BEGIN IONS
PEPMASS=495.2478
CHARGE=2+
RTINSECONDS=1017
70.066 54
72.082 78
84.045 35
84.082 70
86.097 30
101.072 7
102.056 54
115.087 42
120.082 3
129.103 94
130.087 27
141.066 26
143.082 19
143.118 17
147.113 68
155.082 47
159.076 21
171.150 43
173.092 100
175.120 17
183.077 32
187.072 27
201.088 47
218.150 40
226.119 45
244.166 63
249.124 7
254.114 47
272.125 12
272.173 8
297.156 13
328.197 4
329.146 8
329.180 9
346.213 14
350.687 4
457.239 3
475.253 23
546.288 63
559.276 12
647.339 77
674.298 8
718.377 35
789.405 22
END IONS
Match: EAAATAEQAK
Conf.: 0.99
Modified residues: none | Elemental formula: C40H68N12O17 | Theoretical neutral mass: 988.4825 Da | Mass error: -1.5 ppm | Matched intensity: 65% | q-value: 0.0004 | Organism: Leishmania mexicana | Observed mass: 988.481 Da | Residues the ladder does not order: E1-A2
Assignments: 173.092 -> a2, 129.103 -> y1-H2O, 647.339 -> y6, 84.082 -> immonium K-NH3, 147.113 -> y1, 546.288 -> y5, 102.056 -> a1, 201.088 -> b2, 254.114 -> b3-H2O, 115.087 -> AA-CO internal, 218.150 -> y2, 84.045 -> immonium E-H2O, 718.377 -> y7, 183.077 -> b2-H2O, 130.087 -> y1-NH3, 475.253 -> y4, 789.405 -> y8, 143.082 -> AA internal, 346.213 -> y3, 272.125 -> b3, 329.180 -> y3-NH3, 329.146 -> AEQ internal, 101.072 -> immonium Q, 328.197 -> y3-H2O, 350.687 -> y7-H2O^2, 457.239 -> y4-H2O

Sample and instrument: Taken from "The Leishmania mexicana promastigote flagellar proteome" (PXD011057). Species of origin: Leishmania mexicana MHOM/GT/2001/U1103. Recorded for this sample: run type: fraction series; time: promastigote stage; material: deflagellated cell bodies; extract: detergent-soluble (1% octylglucoside supernatant); fraction: gel slice 3. The digest was prepared with trypsin. The instrument was Q Exactive.